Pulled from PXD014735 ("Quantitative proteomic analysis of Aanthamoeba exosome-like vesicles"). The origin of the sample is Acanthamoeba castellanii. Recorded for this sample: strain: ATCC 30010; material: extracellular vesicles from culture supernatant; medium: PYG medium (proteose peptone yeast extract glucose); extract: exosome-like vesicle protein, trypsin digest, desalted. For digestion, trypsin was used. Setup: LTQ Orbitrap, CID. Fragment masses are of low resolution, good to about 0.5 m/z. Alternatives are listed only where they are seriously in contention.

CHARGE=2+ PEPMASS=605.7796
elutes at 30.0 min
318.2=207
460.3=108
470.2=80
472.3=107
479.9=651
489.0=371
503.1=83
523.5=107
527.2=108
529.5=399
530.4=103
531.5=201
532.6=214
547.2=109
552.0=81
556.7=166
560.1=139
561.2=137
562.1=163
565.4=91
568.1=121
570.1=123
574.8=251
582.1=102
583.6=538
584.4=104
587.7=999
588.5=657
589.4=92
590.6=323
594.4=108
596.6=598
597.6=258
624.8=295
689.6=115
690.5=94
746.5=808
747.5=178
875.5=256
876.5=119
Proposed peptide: FSTEGC(cam)GPLSR
How sure: secure
Calculated monoisotopic mass: 1209.5448 Da
Precursor mass error: -0.1 ppm
Peptide ends: one end was not made by the enzyme
Stretches of unproven order: P8-R11
Ion assignments:
318.2=207 "b3-H2O"
460.3=108 "?"
470.2=80 "?"
472.3=107 "y4"
479.9=651 "?"
489.0=371 "y9++"
503.1=83 "?"
523.5=107 "?"
527.2=108 "?"
529.5=399 "y5"
530.4=103 "y5 M+1"
531.5=201 "?"
532.6=214 "y10++"
547.2=109 "?"
552.0=81 "?"
556.7=166 "?"
560.1=139 "?"
561.2=137 "?"
562.1=163 "?"
565.4=91 "?"
568.1=121 "?"
570.1=123 "?"
574.8=251 "?"
582.1=102 "?"
583.6=538 "?"
584.4=104 "?"
587.7=999 "?"
588.5=657 "?"
589.4=92 "?"
590.6=323 "?"
594.4=108 "?"
596.6=598 "prec-H2O++"
597.6=258 "?"
624.8=295 "?"
689.6=115 "y6"
690.5=94 "?"
746.5=808 "y7"
747.5=178 "y7 M+1"
875.5=256 "y8"
876.5=119 "y8 M+1"